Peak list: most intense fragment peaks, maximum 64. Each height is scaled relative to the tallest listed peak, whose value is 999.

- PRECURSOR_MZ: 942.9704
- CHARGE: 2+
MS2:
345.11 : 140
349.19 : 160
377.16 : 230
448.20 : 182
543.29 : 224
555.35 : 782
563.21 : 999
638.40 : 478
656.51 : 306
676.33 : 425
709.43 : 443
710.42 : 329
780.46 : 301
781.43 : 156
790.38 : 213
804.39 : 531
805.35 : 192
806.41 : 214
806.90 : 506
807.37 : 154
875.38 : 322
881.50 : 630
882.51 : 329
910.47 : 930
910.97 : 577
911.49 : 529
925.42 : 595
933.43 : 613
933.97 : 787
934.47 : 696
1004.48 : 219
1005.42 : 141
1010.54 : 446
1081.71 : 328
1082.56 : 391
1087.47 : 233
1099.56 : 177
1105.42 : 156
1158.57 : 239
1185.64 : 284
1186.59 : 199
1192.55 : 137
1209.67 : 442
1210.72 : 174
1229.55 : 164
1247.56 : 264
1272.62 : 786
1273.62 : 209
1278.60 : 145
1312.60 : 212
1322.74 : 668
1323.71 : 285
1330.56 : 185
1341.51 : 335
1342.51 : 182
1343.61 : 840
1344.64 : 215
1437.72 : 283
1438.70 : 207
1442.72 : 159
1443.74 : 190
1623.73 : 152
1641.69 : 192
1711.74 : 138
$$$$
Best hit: [Gln->pyro-Glu]-QGHAADLQAETAAHNIVR
Chance of being right: 0.99
Could also be: none
Formula: C79H125N27O27
Theoretical neutral mass: 1883.9238 Da
Precursor error: +1.3 ppm
Intensity explained: 49%
Backbone bonds with an ion: 12 of 17
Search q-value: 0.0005
Protein match: Pyridine nucleotide-disulfide oxidoreductase (BAE27_15870, A0A1E7YIQ5)
Residues whose order the peaks leave open: Q1-H3, H14-I16, V17-R18
Ions assigned:
b6	563.21
precursor-H2O²⁺	933.97
y12	1322.74
y8	881.50
b8	804.39
y5	638.40
y9	1010.54
y6	709.43
y11	1209.67
b7	676.33
y8 13C	882.51
y10	1081.71
b9	875.38
y7	780.46
y12 13C	1323.71
y13	1437.72
b13	1247.56
b12-H2O	1158.57
b11-H2O	1087.47
b4	377.16
b10	1004.48
b16²⁺	806.41
y15²⁺	790.38
y13 13C	1438.70
b8 13C	805.35
b5	448.20
y11 13C	1210.72
b13-H2O	1229.55
a4	349.19
b11	1105.42
y7 13C	781.43
b10 13C	1005.42
y11-NH3	1192.55

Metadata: Taxon: Acidithiobacillus caldus. The sample: material: planktonic cells. Cleaved with trypsin. Spectrometer: LTQ Orbitrap Elite. Fragment masses are of low resolution, good to about 0.5 m/z.